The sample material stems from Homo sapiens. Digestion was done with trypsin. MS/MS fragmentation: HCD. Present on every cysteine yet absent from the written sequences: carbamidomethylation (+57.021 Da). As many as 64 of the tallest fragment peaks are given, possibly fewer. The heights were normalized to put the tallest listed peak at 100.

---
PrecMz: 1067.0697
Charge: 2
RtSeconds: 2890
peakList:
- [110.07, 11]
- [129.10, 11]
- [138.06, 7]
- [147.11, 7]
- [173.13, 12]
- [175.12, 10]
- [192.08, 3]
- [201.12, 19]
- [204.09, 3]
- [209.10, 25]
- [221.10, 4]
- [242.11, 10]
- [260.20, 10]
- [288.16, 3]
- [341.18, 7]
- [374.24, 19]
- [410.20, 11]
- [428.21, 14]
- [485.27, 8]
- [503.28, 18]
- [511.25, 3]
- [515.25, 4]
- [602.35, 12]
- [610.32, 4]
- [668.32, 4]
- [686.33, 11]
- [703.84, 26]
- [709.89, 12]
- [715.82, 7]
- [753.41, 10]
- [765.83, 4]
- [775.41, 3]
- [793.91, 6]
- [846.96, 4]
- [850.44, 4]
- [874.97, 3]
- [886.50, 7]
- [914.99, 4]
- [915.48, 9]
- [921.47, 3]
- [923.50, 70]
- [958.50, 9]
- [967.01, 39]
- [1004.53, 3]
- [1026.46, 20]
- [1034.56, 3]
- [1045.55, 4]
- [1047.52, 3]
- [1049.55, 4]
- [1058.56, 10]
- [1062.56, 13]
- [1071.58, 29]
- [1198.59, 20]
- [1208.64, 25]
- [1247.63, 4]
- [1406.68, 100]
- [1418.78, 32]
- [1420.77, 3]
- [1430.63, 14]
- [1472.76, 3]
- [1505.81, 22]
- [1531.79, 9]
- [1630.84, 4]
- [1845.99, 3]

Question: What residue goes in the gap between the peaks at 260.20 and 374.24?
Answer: Gap 114.04: asparagine (N), residue mass 114.04.

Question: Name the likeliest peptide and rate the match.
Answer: TVSPGSVSPIHGQGQVVENLK (secure, 99%)

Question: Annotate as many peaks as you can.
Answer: 110.07: imm(H); 129.10: y1-H2O; 147.11: y1; 173.13: a2; 201.12: b2; 242.11: int. SPG; 260.20: y2; 288.16: b3; 341.18: int. VSPG; 374.24: y3; 428.21: int. PGSVS; 485.27: y4-H2O; 503.28: y4; 511.25: b6-H2O; 602.35: y5; 610.32: b7-H2O; 709.89: y13++; 753.41: y14++; 874.97: y17++; 886.50: y8; 914.99: y18-NH3++; 923.50: y18++; 958.50: y19-NH3++; 967.01: y19++; 1034.56: a11; 1058.56: precursor-NH3++; 1062.56: b11; 1071.58: y10; 1208.64: y11; 1247.63: b13; 1418.78: y13; 1505.81: y14; 1531.79: b16; 1630.84: b17; 1845.99: y18

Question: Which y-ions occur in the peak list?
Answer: y1, y2, y3, y4, y5, y8, y10, y11, y13, y14, y17, y18 and y19.

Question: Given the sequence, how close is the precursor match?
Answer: That is an error of +1.1 ppm, since the calculated m/z is 1067.0686.

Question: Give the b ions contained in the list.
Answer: b2, b3, b11, b13, b16 and b17.